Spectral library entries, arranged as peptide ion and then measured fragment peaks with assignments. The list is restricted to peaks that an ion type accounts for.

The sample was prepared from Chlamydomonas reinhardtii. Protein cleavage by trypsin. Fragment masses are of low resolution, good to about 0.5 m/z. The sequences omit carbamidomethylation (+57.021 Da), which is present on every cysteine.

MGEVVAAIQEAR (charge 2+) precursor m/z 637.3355
300.18; I=28 <b3-H2O>
375.23; I=9 <y3>
417.22; I=15 <b4>
503.27; I=26 <y4>
516.29; I=27 <b5>
587.32; I=18 <b6>
616.42; I=30 <y5>
628.48; I=100 <p-H2O++>
658.29; I=13 <b7>
687.49; I=33 <y6>
688.49; I=11 <y6 M+1>
758.48; I=76 <y7>
759.42; I=22 <y7 M+1>
771.41; I=18 <b8>
857.56; I=35 <y8>
858.52; I=10 <y8 M+1>
899.52; I=14 <b9>
956.53; I=12 <y9>
Confidence: probable

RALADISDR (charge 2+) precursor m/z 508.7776
175.10; I=19 <y1>
272.18; I=5 <y2-H2O>
472.23; I=6 <y4-H2O>
473.32; I=10 <y4-NH3>
490.27; I=100 <y4>
491.25; I=38 <y4 M+1>
499.53; I=64 <p-H2O++>
527.25; I=71 <b5>
528.24; I=21 <b5 M+1>
587.36; I=6 <y5-H2O>
640.45; I=14 <b6>
641.51; I=6 <b6 M+1>
727.52; I=6 <b7>
842.53; I=40 <b8>
843.56; I=17 <b8 M+1>
860.50; I=13 <y8>
Confidence: confident

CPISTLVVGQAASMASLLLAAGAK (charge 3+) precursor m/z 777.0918
346.26; I=20 <y4>
417.28; I=42 <y5>
530.39; I=54 <y6>
531.38; I=18 <y6 M+1>
563.99; I=53 <b11++>
599.50; I=35 <b12++>
633.90; I=27 <b13-H2O++>
672.41; I=10 <b6>
701.97; I=11 <y15++>
734.95; I=13 <b15-H2O++>
744.02; I=55 <b15++>
753.49; I=14 <b7-H2O>
756.56; I=22 <y8>
835.18; I=100 <b17-H2O++>
843.66; I=52 <y9>
844.67; I=34 <y9 M+1>
870.55; I=26 <b8>
871.48; I=15 <b8 M+1>
891.64; I=11 <b18-H2O++>
900.77; I=93 <b18++>
914.68; I=36 <y10>
915.66; I=23 <y10 M+1>
957.25; I=68 <b19++>
992.82; I=69 <b20++>
1045.75; I=13 <y11>
1056.80; I=19 <b22++>
1092.39; I=17 <b23++>
1132.67; I=14 <y12>
1266.69; I=14 <b13-H2O>
Confidence: confident

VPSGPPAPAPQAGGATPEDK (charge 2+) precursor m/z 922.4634
488.26; I=33 <y4>
489.31; I=8 <y4 M+1>
507.34; I=9 <a6>
578.36; I=11 <a7>
589.28; I=12 <y5>
606.34; I=29 <b7>
752.61; I=100 <y16++>
774.38; I=42 <y8>
775.37; I=10 <y8 M+1>
781.07; I=24 <y17++>
824.58; I=11 <y18++>
845.56; I=12 <y9>
1070.58; I=49 <y11 or b12>
1127.67; I=8 <b13>
1238.66; I=87 <y13>
1239.65; I=43 <y13 M+1>
1255.73; I=9 <b15>
1338.74; I=9 <b16-H2O>
1356.79; I=29 <b16>
1357.74; I=15 <b16 M+1>
1406.83; I=18 <y15>
1407.85; I=8 <y15 M+1>
1697.88; I=10 <b19>
Confidence: confident

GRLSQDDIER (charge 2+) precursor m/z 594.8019
417.31; I=76 <y3>
532.38; I=58 <y4>
533.42; I=25 <y4 M+1>
542.28; I=24 <b5>
585.75; I=100 <p-H2O++>
657.33; I=73 <b6>
658.45; I=32 <b6 M+1>
772.39; I=99 <b7>
773.37; I=48 <b7 M+1>
862.43; I=22 <y7>
1014.54; I=35 <b9>
1015.53; I=24 <b9 M+1>
Confidence: confident

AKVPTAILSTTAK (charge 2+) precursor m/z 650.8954
281.11; I=8 <b3-H2O>
299.17; I=18 <b3>
551.47; I=21 <y11++>
568.27; I=3 <b6>
620.42; I=7 <y6>
621.30; I=3 <y6 M+1>
641.46; I=36 <p-H2O++>
905.57; I=3 <y9>
984.50; I=3 <y10-H2O>
1002.56; I=100 <y10>
1003.52; I=54 <y10 M+1>
1101.62; I=21 <y11>
1102.65; I=13 <y11 M+1>
Confidence: confident